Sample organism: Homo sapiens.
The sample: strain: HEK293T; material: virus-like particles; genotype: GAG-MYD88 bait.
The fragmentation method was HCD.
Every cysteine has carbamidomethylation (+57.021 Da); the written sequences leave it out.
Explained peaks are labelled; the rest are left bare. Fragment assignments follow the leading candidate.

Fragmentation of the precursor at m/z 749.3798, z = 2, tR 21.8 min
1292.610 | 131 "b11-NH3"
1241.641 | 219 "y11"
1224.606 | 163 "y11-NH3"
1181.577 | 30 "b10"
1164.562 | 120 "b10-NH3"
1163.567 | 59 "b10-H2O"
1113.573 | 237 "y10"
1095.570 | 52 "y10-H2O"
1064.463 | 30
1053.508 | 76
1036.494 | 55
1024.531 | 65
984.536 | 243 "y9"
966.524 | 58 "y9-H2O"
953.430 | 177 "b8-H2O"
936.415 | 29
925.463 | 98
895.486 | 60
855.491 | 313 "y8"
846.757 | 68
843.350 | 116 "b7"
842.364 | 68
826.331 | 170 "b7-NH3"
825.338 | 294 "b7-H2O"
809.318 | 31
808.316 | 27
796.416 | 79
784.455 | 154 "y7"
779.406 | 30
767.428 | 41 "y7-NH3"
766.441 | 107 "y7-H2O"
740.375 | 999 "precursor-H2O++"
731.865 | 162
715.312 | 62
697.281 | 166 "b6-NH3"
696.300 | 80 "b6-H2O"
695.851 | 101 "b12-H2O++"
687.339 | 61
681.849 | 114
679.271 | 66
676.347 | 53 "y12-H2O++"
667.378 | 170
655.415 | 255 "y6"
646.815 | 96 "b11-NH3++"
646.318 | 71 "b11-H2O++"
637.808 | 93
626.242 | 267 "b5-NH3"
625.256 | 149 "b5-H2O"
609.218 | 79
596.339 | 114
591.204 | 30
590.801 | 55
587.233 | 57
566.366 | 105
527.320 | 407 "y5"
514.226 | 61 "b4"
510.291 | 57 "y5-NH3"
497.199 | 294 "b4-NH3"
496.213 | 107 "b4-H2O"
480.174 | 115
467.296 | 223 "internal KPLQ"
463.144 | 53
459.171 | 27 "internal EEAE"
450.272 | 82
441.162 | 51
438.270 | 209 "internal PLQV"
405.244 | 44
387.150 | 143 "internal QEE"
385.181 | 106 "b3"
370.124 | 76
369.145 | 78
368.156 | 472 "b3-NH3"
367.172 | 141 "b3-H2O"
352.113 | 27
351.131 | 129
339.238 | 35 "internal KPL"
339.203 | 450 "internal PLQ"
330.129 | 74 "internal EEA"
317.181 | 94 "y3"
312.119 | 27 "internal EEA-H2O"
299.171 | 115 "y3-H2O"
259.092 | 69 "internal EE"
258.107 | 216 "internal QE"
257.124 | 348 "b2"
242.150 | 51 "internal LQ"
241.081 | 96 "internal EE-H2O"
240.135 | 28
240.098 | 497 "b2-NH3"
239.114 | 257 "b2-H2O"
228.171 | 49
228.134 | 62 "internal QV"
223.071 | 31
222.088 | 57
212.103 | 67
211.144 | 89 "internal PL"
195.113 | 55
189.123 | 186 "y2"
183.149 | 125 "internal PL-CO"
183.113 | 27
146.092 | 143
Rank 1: QQQEEAEKPLQVA
Conf.: confident
Lower-ranked matches: none
Modifications: none; Elemental formula: C63H104N18O24; Explained intensity: 77%; Protein's organism: Homo sapiens; Precursor neutral mass: 1496.745 Da; Stretches of unproven order: P9-L10, V12-A13